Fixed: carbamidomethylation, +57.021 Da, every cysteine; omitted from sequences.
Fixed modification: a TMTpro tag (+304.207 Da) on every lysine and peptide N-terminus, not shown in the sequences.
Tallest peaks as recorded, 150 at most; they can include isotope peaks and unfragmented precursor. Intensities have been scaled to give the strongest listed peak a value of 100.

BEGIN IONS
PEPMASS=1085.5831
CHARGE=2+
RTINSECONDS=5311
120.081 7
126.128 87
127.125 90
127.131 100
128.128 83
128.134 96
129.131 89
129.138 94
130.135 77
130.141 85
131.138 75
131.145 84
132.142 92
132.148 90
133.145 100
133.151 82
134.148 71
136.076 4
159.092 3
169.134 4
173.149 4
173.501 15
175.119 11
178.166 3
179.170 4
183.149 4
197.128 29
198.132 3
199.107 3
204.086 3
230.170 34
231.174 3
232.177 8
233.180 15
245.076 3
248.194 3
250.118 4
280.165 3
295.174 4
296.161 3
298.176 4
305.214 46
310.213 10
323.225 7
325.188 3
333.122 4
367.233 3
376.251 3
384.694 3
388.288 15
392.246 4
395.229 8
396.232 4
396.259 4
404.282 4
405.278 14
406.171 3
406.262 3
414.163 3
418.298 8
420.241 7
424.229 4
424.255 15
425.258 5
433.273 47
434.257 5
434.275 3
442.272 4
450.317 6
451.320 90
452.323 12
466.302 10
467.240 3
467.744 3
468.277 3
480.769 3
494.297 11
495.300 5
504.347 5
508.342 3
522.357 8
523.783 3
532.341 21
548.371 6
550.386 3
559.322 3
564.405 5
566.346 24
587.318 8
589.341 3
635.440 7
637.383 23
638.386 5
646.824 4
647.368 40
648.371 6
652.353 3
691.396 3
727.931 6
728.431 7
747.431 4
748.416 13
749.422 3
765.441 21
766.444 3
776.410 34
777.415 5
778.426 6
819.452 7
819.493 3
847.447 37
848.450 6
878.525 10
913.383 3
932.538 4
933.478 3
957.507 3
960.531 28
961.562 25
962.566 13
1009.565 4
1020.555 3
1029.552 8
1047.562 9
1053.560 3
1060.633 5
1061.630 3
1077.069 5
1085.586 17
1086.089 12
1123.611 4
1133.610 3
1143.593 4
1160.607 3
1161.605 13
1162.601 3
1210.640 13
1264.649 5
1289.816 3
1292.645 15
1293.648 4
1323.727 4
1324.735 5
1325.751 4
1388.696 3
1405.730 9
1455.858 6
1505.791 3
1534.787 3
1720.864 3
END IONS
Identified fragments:
mz,ion
127.131,tag reporter
133.145,tag reporter
128.134,tag reporter
129.138,tag reporter
132.142,tag reporter
132.148,tag reporter
127.125,tag reporter
451.320,y1
129.131,tag reporter
126.128,tag reporter
130.141,tag reporter
131.145,tag reporter
128.128,tag reporter
133.151,tag reporter
130.135,tag reporter
131.138,tag reporter
134.148,tag reporter
433.273,b1
305.214,tag ion
647.368,b3
847.447,b5
776.410,b4
960.531,b6
566.346,y2
637.383,y3
532.341,b2
765.441,y4
1085.586,precursor++
1292.645,b9
405.278,a1
748.416,y4-NH3
1161.605,b8
1210.640,y8
1086.089,precursor++ isotope
452.323,y1 isotope
878.525,y5
1405.730,b10
1047.562,b7
1029.552,b7-H2O
819.452,a5
848.450,b5 isotope
648.371,b3 isotope
777.415,b4 isotope
1077.069,precursor-NH3++
504.347,a2
1264.649,a9
1324.735,y9 isotope
638.386,y3 isotope
1123.611,y7
1143.593,b8-H2O
1293.648,b9 isotope
932.538,a6
1323.727,y9
1009.565,y6
333.122,internal-SNM
747.431,y4-H2O
434.275,b1 isotope
1505.791,y11-H2O
1720.864,y13-NH3
1388.696,b10-NH3
749.422,y4-NH3 isotope
1133.610,a8
1162.601,b8 isotope
245.076,internal-DE
766.444,y4 isotope
Leading candidate: QVDEALSNMIQADK (confident, 99%)
Elemental formula: C80[13C]14H158N20[15N]4O31S
Matched intensity: 80%
Bonds covered: 13 of 13
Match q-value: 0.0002
Residues whose order the peaks leave open: none

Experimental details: The sample was sourced from Rattus norvegicus. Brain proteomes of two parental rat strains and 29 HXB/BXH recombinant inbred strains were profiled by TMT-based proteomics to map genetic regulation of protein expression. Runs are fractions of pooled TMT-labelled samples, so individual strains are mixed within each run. Conditions of this sample: material: whole brain. Protease used: trypsin. Setup: Orbitrap Fusion, HCD.